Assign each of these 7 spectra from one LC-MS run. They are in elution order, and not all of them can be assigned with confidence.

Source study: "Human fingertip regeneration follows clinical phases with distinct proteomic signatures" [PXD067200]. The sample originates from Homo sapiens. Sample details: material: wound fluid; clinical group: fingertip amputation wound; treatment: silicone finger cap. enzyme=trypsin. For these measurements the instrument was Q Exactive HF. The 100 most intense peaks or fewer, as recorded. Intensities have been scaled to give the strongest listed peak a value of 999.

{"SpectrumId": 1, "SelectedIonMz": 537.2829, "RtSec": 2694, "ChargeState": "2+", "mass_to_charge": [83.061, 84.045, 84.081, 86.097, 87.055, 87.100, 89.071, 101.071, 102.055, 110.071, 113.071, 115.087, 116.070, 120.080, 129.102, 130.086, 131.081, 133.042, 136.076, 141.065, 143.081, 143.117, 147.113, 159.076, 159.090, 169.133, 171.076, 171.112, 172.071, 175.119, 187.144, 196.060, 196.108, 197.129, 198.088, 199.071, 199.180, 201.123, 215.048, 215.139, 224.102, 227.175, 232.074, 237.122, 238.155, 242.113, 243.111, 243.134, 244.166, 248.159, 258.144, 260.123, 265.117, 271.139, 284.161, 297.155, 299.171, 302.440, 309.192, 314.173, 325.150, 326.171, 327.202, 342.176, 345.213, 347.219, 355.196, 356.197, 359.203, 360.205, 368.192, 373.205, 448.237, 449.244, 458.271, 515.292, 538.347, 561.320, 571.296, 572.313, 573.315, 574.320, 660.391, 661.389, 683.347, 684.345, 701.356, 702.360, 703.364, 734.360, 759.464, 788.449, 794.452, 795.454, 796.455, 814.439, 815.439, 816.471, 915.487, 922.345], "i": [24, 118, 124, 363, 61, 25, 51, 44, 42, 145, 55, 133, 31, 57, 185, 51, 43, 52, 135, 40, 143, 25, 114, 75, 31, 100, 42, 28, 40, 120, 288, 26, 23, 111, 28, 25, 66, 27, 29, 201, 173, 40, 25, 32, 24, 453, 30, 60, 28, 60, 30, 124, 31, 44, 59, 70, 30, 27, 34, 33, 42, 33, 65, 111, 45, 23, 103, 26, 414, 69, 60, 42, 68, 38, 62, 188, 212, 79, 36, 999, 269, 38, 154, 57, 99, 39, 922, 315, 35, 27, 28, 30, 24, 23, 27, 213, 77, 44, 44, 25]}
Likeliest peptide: ASTLAS[+27.9949]GVPSR, probable, 85%
Mass error: -0.0 ppm
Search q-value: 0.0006
Peak assignments: 86.097 -> immonium L/I; 87.100 -> immonium L/I+i; 131.081 -> a(2); 141.065 -> b(2)-18; 159.076 -> b(2); 175.119 -> y(1); 242.113 -> b(3)-18; 260.123 -> b(3); 284.161 -> int. VPS; 342.176 -> y(3)-17; 345.213 -> a(4); 355.196 -> b(4)-18; 356.197 -> b(4)-18+i; 359.203 -> y(3); 360.205 -> y(3)+i; 373.205 -> b(4); 458.271 -> y(4); 515.292 -> y(5); 683.347 -> y(7)-18; 684.345 -> y(7)-18+i; 701.356 -> y(7); 702.360 -> y(7)+i; 703.364 -> y(7)+2i; 814.439 -> y(8); 815.439 -> y(8)+i; 915.487 -> y(9)

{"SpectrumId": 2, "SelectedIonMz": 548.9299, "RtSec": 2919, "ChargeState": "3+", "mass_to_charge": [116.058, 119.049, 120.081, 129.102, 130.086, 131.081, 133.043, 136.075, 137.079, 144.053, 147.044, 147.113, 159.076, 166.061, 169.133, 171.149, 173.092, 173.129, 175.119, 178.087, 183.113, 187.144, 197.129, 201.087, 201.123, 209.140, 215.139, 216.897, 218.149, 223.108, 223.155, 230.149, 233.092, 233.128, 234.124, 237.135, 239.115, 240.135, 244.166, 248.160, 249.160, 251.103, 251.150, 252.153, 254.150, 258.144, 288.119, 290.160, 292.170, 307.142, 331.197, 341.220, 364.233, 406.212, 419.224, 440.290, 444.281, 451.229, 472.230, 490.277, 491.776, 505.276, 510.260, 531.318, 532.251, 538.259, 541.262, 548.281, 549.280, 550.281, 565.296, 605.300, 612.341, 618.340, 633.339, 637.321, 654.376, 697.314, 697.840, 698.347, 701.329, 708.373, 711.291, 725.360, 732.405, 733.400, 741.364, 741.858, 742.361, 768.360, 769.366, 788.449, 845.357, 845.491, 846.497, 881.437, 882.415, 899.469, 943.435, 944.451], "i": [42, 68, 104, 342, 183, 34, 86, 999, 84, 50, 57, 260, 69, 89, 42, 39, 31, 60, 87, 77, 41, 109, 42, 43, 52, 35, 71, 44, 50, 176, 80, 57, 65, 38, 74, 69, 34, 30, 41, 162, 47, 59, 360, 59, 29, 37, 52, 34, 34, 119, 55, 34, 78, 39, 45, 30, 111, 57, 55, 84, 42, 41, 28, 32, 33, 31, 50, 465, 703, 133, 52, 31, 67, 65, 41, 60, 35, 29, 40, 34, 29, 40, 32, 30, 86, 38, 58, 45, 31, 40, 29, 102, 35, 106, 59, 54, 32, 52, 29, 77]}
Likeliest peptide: YSAELHVAHW[+31.9898]NSAK, uncertain, 55%
Peak assignments: 129.102 -> y(1)-18; 130.086 -> y(1)-17; 136.075 -> immonium Y; 137.079 -> immonium Y+i; 147.113 -> y(1); 201.123 -> y(2)-17; 218.149 -> y(2); 223.108 -> a(2); 233.092 -> b(2)-18; 251.103 -> b(2); 288.119 -> int. SAE; 419.224 -> y(4); 451.229 -> int. AELH; 532.251 -> y(9)-18^2; 541.262 -> y(9)^2; 697.840 -> y(12)^2; 698.347 -> y(12)^2+i; 701.329 -> b(6); 741.364 -> y(13)^2; 944.451 -> y(8)

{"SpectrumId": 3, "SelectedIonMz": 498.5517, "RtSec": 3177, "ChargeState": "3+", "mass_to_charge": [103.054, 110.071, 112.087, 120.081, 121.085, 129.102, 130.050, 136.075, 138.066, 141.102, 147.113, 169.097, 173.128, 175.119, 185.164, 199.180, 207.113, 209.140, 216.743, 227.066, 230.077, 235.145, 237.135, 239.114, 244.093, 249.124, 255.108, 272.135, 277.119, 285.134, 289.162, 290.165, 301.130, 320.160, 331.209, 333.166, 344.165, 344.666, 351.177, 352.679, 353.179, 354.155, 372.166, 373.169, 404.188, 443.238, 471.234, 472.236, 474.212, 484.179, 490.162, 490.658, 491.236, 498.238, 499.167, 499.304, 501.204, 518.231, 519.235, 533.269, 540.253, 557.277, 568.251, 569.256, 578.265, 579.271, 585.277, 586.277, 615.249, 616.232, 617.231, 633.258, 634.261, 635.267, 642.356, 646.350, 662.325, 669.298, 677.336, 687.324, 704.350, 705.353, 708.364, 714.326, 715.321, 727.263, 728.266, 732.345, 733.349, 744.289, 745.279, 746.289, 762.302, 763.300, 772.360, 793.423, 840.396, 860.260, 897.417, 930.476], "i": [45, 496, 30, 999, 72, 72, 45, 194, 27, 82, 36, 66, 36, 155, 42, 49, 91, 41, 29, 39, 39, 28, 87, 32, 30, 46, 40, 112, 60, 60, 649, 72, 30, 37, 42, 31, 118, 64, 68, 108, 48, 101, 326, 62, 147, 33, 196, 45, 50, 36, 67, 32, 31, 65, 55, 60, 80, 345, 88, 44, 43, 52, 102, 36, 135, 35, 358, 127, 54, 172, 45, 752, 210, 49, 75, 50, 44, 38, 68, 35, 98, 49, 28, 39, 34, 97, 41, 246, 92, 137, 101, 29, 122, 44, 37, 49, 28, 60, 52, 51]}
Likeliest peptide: SFHVNFEDNDNR, secure, 99%
Mass error: +0.1 ppm
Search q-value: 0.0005
Source protein: Carbonic anhydrase 1 (CA1, P00915)
Organism: Homo sapiens
Peak assignments: 110.071 -> immonium H; 112.087 -> immonium R-17; 120.081 -> immonium F; 121.085 -> immonium F+i; 175.119 -> y(1); 207.113 -> a(2); 209.140 -> int. HV-28; 230.077 -> int. DN; 237.135 -> int. HV; 249.124 -> int. FE-28; 272.135 -> y(2)-17; 277.119 -> int. FE; 285.134 -> int. FH; 289.162 -> y(2); 290.165 -> y(2)+i; 351.177 -> int. HVN; 354.155 -> b(3)-18; 372.166 -> b(3); 373.169 -> b(3)+i; 404.188 -> y(3); 443.238 -> a(4); 471.234 -> b(4); 472.236 -> b(4)+i; 501.204 -> y(4)-17; 518.231 -> y(4); 519.235 -> y(4)+i; 568.251 -> b(5)-17; 569.256 -> b(5)-17+i; 585.277 -> b(5); 586.277 -> b(5)+i; 615.249 -> y(5)-18; 616.232 -> y(5)-17; 617.231 -> y(5)-17+i; 633.258 -> y(5); 634.261 -> y(5)+i; 635.267 -> y(5)+2i; 704.350 -> a(6); 705.353 -> a(6)+i; 732.345 -> b(6); 733.349 -> b(6)+i; 744.289 -> y(6)-18; 745.279 -> y(6)-17; 746.289 -> y(6)-17+i; 762.302 -> y(6); 763.300 -> y(6)+i

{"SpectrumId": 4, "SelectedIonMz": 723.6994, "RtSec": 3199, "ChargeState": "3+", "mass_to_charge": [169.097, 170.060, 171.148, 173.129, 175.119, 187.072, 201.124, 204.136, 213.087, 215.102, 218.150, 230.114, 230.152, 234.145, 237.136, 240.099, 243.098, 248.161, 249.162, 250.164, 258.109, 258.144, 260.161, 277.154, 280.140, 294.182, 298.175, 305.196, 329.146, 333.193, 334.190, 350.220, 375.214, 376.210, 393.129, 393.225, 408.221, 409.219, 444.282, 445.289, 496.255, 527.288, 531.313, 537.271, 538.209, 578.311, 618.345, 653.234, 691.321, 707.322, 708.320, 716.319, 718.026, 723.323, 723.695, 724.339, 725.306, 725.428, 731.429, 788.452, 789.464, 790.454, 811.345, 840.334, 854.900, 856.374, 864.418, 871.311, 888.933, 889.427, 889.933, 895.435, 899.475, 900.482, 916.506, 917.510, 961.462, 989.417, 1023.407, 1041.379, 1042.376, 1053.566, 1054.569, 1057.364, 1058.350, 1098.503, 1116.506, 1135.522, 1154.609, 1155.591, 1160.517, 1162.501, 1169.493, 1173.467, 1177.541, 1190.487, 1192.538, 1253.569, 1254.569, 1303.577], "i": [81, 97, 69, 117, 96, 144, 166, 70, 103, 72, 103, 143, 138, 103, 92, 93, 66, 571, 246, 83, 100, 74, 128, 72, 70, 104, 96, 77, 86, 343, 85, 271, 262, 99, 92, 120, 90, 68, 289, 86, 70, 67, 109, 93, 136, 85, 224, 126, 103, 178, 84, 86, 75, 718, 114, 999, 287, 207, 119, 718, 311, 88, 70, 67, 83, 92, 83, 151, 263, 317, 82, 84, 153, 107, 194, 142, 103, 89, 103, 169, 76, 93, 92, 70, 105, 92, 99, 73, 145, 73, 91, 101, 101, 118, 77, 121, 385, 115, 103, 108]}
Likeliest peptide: HK[+27.9949]VYAC[+57.0215]EVTHQGLSSPVTK, favoured, 70%; [+27.9949]-HKVYAC[+57.0215]EVTHQGLSSPVTK, outside chance, 15%
The site of the modification is ambiguous.
Peak assignments (best match): 230.152 -> y(2)-18; 248.161 -> y(2); 258.144 -> int. GLS; 298.175 -> int. PVT; 375.214 -> b(3)-18; 393.225 -> b(3); 444.282 -> y(4); 445.289 -> y(4)+i; 527.288 -> y(10)^2; 531.313 -> y(5); 618.345 -> y(6); 691.321 -> b(11)^2; 718.026 -> parent-17^3; 723.695 -> parent^3; 731.429 -> y(7); 788.452 -> y(8); 854.900 -> b(15)-17^2; 888.933 -> y(16)^2; 889.427 -> y(16)^2+i; 889.933 -> y(16)^2+2i; 899.475 -> y(9)-17; 900.482 -> y(9)-17+i; 916.506 -> y(9); 917.510 -> y(9)+i; 961.462 -> b(17)^2; 1053.566 -> y(10); 1054.569 -> y(10)+i; 1098.503 -> b(9)-18; 1116.506 -> b(9); 1154.609 -> y(11); 1253.569 -> b(10); 1254.569 -> b(10)+i

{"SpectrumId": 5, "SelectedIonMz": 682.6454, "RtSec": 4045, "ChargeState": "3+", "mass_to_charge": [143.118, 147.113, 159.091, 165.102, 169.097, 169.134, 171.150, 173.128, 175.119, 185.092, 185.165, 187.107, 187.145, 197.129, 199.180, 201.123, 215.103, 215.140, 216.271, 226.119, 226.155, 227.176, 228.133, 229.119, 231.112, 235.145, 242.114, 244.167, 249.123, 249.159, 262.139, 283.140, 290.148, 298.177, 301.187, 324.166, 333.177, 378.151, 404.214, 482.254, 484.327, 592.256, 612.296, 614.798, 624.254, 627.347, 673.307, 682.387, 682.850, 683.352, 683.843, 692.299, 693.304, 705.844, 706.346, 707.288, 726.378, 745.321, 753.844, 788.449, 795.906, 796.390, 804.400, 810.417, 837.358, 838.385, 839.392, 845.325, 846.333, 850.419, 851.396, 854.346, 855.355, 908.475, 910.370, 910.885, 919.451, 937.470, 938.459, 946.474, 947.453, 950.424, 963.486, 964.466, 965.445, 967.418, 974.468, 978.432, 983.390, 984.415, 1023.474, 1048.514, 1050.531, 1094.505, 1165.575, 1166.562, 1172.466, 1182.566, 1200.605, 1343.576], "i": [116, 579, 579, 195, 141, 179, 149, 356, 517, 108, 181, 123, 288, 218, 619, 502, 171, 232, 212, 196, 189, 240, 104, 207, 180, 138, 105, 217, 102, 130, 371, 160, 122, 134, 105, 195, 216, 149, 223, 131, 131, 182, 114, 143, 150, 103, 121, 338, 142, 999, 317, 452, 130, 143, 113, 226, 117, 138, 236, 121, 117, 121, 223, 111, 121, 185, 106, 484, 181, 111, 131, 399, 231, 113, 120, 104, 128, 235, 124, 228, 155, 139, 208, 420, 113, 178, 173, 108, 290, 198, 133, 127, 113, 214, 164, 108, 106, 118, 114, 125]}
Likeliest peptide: ILNN[-17.0265]GHAFNVEFDDSQDK, outside chance, 35%; ILN[-17.0265]NGHAFNVEFDDSQDK, outside chance, 35%
The site of the modification is ambiguous.
Peak assignments (best match): 147.113 -> y(1); 199.180 -> a(2); 227.176 -> b(2); 262.139 -> y(2); 592.256 -> y(5); 707.288 -> y(6); 850.419 -> b(8); 854.346 -> y(7); 855.355 -> y(7)+i; 910.370 -> y(16)^2; 947.453 -> b(9)-17; 950.424 -> b(17)^2; 964.466 -> b(9); 983.390 -> y(8); 1343.576 -> y(11)

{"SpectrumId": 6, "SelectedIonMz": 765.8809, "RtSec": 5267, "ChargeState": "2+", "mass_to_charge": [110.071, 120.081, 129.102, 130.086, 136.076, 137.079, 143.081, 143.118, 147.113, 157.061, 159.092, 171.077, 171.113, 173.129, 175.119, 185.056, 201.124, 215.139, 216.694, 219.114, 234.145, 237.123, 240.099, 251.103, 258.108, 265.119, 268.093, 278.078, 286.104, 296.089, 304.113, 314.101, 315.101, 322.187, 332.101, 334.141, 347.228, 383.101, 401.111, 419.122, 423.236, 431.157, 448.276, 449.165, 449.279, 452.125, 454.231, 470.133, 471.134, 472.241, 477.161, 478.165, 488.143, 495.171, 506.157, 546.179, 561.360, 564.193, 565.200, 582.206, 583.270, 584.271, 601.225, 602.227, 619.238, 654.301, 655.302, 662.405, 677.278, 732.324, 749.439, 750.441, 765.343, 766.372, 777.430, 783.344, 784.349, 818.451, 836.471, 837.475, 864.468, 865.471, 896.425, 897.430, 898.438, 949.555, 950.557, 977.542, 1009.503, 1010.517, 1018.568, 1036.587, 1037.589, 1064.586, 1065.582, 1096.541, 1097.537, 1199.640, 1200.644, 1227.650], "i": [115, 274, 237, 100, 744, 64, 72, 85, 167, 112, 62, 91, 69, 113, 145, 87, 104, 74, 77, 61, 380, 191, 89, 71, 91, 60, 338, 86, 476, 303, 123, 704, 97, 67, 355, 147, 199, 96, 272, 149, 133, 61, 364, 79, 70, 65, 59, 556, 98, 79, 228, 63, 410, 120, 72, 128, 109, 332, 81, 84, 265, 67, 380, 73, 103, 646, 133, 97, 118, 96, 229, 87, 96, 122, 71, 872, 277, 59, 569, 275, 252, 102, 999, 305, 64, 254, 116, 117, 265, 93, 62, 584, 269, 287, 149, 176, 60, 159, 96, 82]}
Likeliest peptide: DST[+27.9949]YSLSSTLTLSK, outside chance, 30%; DSTYS[+27.9949]LSSTLTLSK, outside chance, 5%
The site of the modification is ambiguous.
Peak assignments (best match): 129.102 -> y(1)-18; 130.086 -> y(1)-17; 136.076 -> immonium Y; 137.079 -> immonium Y+i; 147.113 -> y(1); 185.056 -> b(2)-18; 234.145 -> y(2); 304.113 -> a(3); 314.101 -> b(3)-18; 347.228 -> y(3); 448.276 -> y(4); 449.279 -> y(4)+i; 477.161 -> b(4)-18; 478.165 -> b(4)-18+i; 495.171 -> b(4); 561.360 -> y(5); 564.193 -> b(5)-18; 565.200 -> b(5)-18+i; 582.206 -> b(5); 662.405 -> y(6); 677.278 -> b(6)-18; 749.439 -> y(7); 750.441 -> y(7)+i; 836.471 -> y(8); 837.475 -> y(8)+i; 949.555 -> y(9); 950.557 -> y(9)+i; 1018.568 -> y(10)-18; 1036.587 -> y(10); 1037.589 -> y(10)+i; 1199.640 -> y(11); 1200.644 -> y(11)+i

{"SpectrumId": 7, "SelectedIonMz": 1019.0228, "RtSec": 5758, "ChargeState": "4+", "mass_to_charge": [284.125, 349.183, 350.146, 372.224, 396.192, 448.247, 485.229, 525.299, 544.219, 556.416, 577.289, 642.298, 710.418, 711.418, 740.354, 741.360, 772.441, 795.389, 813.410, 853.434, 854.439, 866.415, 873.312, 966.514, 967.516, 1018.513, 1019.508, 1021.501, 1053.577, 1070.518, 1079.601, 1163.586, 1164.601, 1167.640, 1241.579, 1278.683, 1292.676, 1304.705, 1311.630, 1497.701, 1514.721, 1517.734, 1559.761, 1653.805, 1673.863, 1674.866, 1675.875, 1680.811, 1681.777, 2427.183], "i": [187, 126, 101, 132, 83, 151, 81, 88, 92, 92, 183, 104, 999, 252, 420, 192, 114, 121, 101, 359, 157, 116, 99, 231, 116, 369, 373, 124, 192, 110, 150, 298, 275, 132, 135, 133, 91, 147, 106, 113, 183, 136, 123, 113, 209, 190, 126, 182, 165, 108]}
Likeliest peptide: SSQSLLHSDGKTYLYWYLQ[+0.9840]KPGQSPQLLIYEVSSR, uncertain, 55%; SSQSLLHSDGKTYLYWYLQKPGQSPQLLIYEVSSR selected as M+1, outside chance, 30%
Deamidation and a 13C precursor both add about 1 Da.
Source protein: Immunoglobulin kappa variable 2-29 (IGKV2-29, A2NJV5)
Organism: Homo sapiens
Peak assignments (best match): 349.183 -> y(3); 448.247 -> y(4); 485.229 -> b(5)-18; 577.289 -> y(5); 740.354 -> y(6); 741.360 -> y(6)+i; 853.434 -> y(7); 854.439 -> y(7)+i; 966.514 -> y(8); 967.516 -> y(8)+i; 1079.601 -> y(9); 1241.579 -> b(12); 1304.705 -> y(11); 1497.701 -> b(26)^2; 1517.734 -> b(14); 1673.863 -> y(15); 1674.866 -> y(15)+i; 1675.875 -> y(15)+2i; 1680.811 -> b(15)